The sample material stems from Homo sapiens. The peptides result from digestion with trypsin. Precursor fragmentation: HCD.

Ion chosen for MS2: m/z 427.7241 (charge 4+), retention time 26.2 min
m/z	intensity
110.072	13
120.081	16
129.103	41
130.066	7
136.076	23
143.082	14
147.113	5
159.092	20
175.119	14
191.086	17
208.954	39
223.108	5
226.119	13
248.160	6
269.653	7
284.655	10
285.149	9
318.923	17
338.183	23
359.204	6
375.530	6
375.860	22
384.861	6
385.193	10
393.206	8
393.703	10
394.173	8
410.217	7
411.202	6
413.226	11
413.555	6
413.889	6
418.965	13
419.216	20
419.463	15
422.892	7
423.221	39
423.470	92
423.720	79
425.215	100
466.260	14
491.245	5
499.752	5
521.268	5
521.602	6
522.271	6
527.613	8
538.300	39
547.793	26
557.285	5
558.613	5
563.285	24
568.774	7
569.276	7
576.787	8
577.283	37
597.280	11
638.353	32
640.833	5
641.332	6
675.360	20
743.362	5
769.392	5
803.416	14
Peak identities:
- y1, 175.119
- y2, 338.183
- y3, 425.215
- y4, 538.300
- y4++, 269.653
- y5, 675.360
- y6, 803.416
- y7++, 466.260
- y8++, 547.793
- y9++, 640.833
- y4-NH3, 521.268
- y6-H2O++, 393.206
- y6-NH3++, 393.703
- b4-H2O, 410.217
- b4-NH3, 411.202
- b5-NH3, 597.280
- b9-H2O++, 576.787
- b9-NH3++, 577.283
- parent-H2O++++, 423.221
- parent-NH3++++, 423.470
- int YKQH, 557.285
- Imm-H, 110.072
- Imm-Y, 136.076
- Imm-W, 159.092
- parent-NH3++++ M+1, 423.720
- y9++ M+1, 641.332
Shortlist: {"QGNKWYKQHLSYR": "near certain"}
Modified residues: none | Monoisotopic mass: 1706.8641 Da | Error: +1.9 ppm | Cleavages seen: 9 of 12 | Observed mass: 1706.867 Da